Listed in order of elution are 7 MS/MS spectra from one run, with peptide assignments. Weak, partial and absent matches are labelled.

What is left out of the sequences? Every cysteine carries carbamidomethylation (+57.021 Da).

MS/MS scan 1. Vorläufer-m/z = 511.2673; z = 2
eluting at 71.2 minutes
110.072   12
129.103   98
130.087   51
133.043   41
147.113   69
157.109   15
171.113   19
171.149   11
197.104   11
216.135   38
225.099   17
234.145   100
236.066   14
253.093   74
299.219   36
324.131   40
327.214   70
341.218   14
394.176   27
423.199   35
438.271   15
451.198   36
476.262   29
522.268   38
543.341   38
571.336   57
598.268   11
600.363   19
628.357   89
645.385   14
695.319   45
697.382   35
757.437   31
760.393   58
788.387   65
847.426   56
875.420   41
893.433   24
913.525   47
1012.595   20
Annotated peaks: 147.11 = y1 +K | 234.15 = y2 +S | 394.18 = y3 +C | 451.20 = y4 +G | 598.27 = y5 +F | 695.32 = y6 +P | 327.21 = b3 +RGL | 571.34 = b5 +PF | 628.36 = b6 +G | 788.39 = b7 +C | 875.42 = b8 +S | 129.10 = y1-H2O | 130.09 = y1-NH3 | 216.14 = y2-H2O | 197.10 = b2-NH3 | 299.22 = a3 | 543.34 = a5 | 600.36 = a6 | 760.39 = a7 | 847.43 = a8 | 171.11 = GL internal | 133.04 = C(cam) immonium
Top candidate: RGLPFGCSK
Est. probability: 99%
Next best: none
Cleavages seen: 6 of 8
Measured neutral mass: 1020.520 Da

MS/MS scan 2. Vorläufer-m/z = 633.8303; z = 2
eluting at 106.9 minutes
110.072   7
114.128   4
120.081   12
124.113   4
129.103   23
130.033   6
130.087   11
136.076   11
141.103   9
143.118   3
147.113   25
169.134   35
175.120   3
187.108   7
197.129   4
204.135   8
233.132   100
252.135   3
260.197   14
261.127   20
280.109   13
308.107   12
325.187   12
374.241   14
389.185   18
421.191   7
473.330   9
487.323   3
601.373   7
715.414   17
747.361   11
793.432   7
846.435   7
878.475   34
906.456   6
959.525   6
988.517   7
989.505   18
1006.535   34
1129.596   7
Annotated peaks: 147.11 = y1 +K | 260.20 = y2 +L | 374.24 = y3 +N | 487.32 = y4 +L | 601.37 = y5 +N | 715.41 = y6 +N | 878.48 = y7 +Y | 1006.54 = y8 +Q | 261.13 = b2 +M[Oxidation]I | 389.19 = b3 +Q | 129.10 = y1-H2O | 130.09 = y1-NH3 | 989.51 = y8-NH3 | 197.13 = b2-CH4SO | 325.19 = b3-CH4SO | 233.13 = a2 | 136.08 = Y immonium
Top candidate: M[Oxidation]IQYNNLNLK
Est. probability: 99%
Next best: none
Cleavages seen: 8 of 9
Source protein: C-1-tetrahydrofolate synthase, cytoplasmic (MTHFD1, P11586)
Protein's organism: Homo sapiens
Measured neutral mass: 1265.646 Da

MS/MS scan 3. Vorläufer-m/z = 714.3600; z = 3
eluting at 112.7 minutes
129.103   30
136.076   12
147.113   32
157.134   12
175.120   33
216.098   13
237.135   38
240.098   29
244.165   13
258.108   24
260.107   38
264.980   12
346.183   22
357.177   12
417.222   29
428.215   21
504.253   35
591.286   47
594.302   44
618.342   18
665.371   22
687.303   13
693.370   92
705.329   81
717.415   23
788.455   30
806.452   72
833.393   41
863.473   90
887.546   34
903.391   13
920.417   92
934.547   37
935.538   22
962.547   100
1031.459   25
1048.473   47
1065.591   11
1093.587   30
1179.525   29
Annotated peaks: 175.12 = y1 +R | 346.18 = y3 +GN | 417.22 = y4 +A | 504.25 = y5 +S | 591.29 = y6 +S | 705.33 = y7 +N | 833.39 = y8 +Q | 920.42 = y9 +S | 1048.47 = y10 +Q | 1179.53 = y11 +M | 594.30 = b5 | 693.37 = b6 +V | 806.45 = b7 +I | 863.47 = b8 +G | 962.55 = b9 +V | 1093.59 = b10 +M | 903.39 = y9-NH3 | 1031.46 = y10-NH3 | 788.46 = b7-H2O | 665.37 = a6 | 934.55 = a9 | 1065.59 = a10 | 216.10 = QS internal | 260.11 = MQ internal
Top candidate: [Gln->pyro-Glu]-QRTPQVIGVMQSQNSSAGNR
Est. probability: 99%
Next best: none
Cleavages seen: 14 of 19
Source protein: Cleavage and polyadenylation specificity factor subunit 4 (CPSF4, O95639)
Protein's organism: Homo sapiens
Measured neutral mass: 2140.058 Da

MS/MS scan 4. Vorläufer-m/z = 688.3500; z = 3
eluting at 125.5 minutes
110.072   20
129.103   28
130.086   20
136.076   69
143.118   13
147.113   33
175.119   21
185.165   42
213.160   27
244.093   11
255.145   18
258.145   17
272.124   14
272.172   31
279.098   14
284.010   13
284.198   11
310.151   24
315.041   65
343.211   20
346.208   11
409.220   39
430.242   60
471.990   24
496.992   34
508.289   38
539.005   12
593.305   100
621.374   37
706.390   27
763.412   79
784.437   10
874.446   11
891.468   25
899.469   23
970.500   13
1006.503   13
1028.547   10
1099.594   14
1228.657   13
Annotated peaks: 175.12 = y1 +R | 272.17 = y2 +P | 343.21 = y3 +A | 430.24 = y4 +S | 593.31 = y5 +Y | 706.39 = y6 +L | 763.41 = y7 +G | 891.47 = y8 +Q | 1006.50 = y9 +D | 310.15 = b3 +ATH | 409.22 = b4 +V | 508.29 = b5 +V | 621.37 = b6 +I | 784.44 = b7 +Y | 899.47 = b8 +D | 970.50 = b9 +A | 255.15 = y2-NH3 | 874.45 = y8-NH3 | 185.17 = VI-CO internal | 213.16 = VI internal | 244.09 = DQ internal | 279.10 = YD internal | 110.07 = H immonium | 136.08 = Y immonium
Top candidate: ATHVVIYDASDQGLYSAPR
Est. probability: 90%
Next best: none
Cleavages seen: 16 of 18
Source protein: 3-mercaptopyruvate sulfurtransferase (MPST, P25325)
Protein's organism: Homo sapiens
Measured neutral mass: 2062.028 Da

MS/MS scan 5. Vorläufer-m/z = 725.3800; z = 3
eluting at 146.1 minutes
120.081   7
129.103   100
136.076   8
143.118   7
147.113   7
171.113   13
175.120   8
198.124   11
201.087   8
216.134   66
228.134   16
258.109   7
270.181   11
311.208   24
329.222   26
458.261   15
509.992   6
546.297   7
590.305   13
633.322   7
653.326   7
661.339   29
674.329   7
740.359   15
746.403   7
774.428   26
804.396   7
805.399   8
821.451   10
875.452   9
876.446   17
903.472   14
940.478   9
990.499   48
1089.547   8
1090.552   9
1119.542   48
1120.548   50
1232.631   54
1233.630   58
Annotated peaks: 175.12 = y1 +R | 590.31 = y5 | 661.34 = y6 +A | 774.43 = y7 +L | 903.47 = y8 +E | 990.50 = y9 +S | 1119.54 = y10 +E | 1232.63 = y11 +L | 228.13 = b2 +LN | 458.26 = SKLE internal | 120.08 = F immonium | 1120.55 = y10 iso1 | 1233.63 = y11 iso1
Top candidate: LNLQEKSKLESELANFGPR at M+1
Est. probability: 50%
Next best: LNLQ[Deamidated]EKSKLESELANFGPR [40%]
Deamidation and a 13C precursor both add about 1 Da.
Source protein: Structural maintenance of chromosomes protein 1A (SMC1A, Q14683)
Protein's organism: Homo sapiens
Measured neutral mass: 2173.118 Da (M+1 peak)

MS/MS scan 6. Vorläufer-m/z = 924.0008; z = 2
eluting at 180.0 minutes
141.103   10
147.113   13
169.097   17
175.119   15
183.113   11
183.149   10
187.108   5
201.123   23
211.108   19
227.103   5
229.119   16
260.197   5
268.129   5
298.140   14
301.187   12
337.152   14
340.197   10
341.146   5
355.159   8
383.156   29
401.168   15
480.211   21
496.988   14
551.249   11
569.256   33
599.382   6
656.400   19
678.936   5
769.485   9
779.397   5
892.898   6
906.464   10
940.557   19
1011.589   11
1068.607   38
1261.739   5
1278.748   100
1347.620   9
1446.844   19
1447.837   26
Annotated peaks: 147.11 = y1 +K | 260.20 = y2 +I | 599.38 = y5 +PEL | 656.40 = y6 +G | 769.49 = y7 +L | 940.56 = y9 +GN | 1011.59 = y10 +A | 1068.61 = y11 +G | 1278.75 = y13 +PL | 1446.84 = y15 +PA | 229.12 = b2 +EV | 401.17 = b4 +GD | 569.26 = b6 +PA | 779.40 = b8 +PL | 211.11 = b2-H2O | 268.13 = b3-H2O | 383.16 = b4-H2O | 480.21 = b5-H2O | 551.25 = b6-H2O | 201.12 = a2 | 141.10 = PA-CO internal | 169.10 = PA internal | 227.10 = PE internal | 341.15 = GDPA internal | 1447.84 = y15 iso1
Top candidate: EVGDPAPLGAGNLGPELIK
Est. probability: 99%
Next best: none
Cleavages seen: 11 of 18
Source protein: Protein DPCD (DPCD, Q9BVM2)
Protein's organism: Homo sapiens
Measured neutral mass: 1845.987 Da

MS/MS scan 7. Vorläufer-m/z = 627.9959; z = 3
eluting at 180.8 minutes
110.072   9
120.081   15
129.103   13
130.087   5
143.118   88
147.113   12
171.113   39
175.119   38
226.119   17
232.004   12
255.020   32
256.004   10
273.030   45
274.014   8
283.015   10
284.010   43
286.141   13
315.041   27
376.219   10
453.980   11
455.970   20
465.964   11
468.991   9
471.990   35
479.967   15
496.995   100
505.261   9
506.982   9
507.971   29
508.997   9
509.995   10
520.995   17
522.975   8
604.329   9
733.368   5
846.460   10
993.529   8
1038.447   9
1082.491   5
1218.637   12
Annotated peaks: 147.11 = y1 +K | 376.22 = y3 +TQ | 505.26 = y4 +E | 604.33 = y5 +V | 733.37 = y6 +E | 846.46 = y7 +I | 993.53 = y8 +F | 171.11 = b2 +AV | 286.14 = b3 +D | 129.10 = y1-H2O | 130.09 = y1-NH3 | 143.12 = a2 | 110.07 = H immonium | 120.08 = F immonium
Top candidate: AVDPQLQHFIEVETQK
Est. probability: 99%
Next best: none
Cleavages seen: 9 of 15
Source protein: Mitochondrial import inner membrane translocase subunit Tim8 A (TIMM8A, O60220)
Protein's organism: Homo sapiens
Measured neutral mass: 1880.966 Da

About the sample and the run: The biological material was derived from Homo sapiens. Fragmentation | HCD.